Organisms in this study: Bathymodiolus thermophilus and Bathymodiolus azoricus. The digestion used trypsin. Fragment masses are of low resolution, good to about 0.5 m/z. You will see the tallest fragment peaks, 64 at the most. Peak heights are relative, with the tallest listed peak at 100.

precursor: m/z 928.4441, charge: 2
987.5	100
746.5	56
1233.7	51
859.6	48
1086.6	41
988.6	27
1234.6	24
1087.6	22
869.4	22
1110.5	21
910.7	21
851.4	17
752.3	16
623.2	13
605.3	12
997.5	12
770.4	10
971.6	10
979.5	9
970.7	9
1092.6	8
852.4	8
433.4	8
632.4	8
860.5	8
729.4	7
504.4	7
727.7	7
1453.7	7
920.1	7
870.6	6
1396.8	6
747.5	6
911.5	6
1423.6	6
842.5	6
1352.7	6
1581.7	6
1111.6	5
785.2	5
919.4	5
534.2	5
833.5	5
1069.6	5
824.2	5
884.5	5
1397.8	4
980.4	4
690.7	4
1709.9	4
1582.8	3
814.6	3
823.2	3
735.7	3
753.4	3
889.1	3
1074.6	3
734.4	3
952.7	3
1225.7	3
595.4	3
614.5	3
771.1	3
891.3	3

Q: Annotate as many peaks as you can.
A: y5 (433.4), y6 +A (504.4), y7 +Q (632.4), y8 +N (746.5), y9 +I (859.6), y10 +Q (987.5), y11 +V (1086.6), y12 +F (1233.7), y13 +Y (1396.8), y14 +G (1453.7), y14^2 (727.7), b6 (623.2), b7 +F (770.4), b8 +V (869.4), b9 +Q (997.5), b10 +I (1110.5), b12 +NQ (1352.7), b13 +A (1423.6), b15 +GT (1581.7), b17 +GA (1709.9), y8-NH3 (729.4), y11-NH3 (1069.6), b6-H2O (605.3), b7-H2O (752.3), b8-H2O (851.4), b9-H2O (979.5), b10-H2O (1092.6), a6 (595.4), p-H2O^2 (919.4), y8 M+1 (747.5), b7-H2O M+1 (753.4), y9 M+1 (860.5), b8 M+1 (870.6), y10 M+1 (988.6), y11 M+1 (1087.6), b10 M+1 (1111.6), y12 M+1 (1234.6), y13 M+1 (1397.8), b15 M+1 (1582.8)

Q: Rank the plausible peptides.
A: ATDDGYFVQINQAGTGAK
Est. probability: 99%

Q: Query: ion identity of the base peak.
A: m/z 987.5 corresponds to y10, i.e. the last 10 residues (QINQAGTGAK), charge 1+.

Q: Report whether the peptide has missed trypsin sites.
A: None present.

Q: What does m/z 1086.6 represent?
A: What appears at m/z 1086.6 is y11, namely the last 11 residues (VQINQAGTGAK), charge 1+.